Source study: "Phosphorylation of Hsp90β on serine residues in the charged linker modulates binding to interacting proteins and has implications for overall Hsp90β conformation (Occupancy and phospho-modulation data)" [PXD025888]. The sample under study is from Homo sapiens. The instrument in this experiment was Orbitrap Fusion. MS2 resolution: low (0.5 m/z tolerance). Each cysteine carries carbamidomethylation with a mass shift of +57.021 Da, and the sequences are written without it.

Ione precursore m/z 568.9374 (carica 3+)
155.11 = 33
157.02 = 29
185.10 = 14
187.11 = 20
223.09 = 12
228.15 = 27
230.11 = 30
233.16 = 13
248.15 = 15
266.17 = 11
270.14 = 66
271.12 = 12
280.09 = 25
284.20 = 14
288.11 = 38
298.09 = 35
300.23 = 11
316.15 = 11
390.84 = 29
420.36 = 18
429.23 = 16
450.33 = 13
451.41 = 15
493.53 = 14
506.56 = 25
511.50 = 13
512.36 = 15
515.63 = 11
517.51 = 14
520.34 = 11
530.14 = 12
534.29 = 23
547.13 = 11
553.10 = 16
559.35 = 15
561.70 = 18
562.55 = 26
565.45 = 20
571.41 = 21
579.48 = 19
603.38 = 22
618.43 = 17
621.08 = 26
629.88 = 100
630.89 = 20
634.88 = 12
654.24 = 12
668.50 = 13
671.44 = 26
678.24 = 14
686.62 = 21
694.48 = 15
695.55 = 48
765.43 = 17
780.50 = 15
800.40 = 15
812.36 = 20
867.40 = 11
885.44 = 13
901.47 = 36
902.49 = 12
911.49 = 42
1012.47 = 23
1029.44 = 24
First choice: EWMTQQTEHNK(+8.01)EK(+8.01)
Chance of being right: 99%
Calculated monoisotopic mass: 1703.7908 Da | Precursor error: -0.3 ppm | Share of listed intensity explained: 36% | Bond coverage: 11 of 12 | Source protein: ATP-dependent RNA helicase SUPV3L1, mitochondrial (SUPV3L1, Q8IYB8)
Marked peaks: 155.11: y1 | 266.17: y2-H2O | 284.20: y2 | 288.11: a2 | 298.09: b2-H2O | 316.15: b2 | 420.36: y3 | 451.41: y7^2+ | 530.14: b4-H2O | 534.29: y4 | 579.48: y9^2+ | 629.88: y10^2+ | 671.44: y5 | 695.55: y11^2+ | 800.40: y6 | 901.47: y7 | 902.49: y7 isotope | 1029.44: y8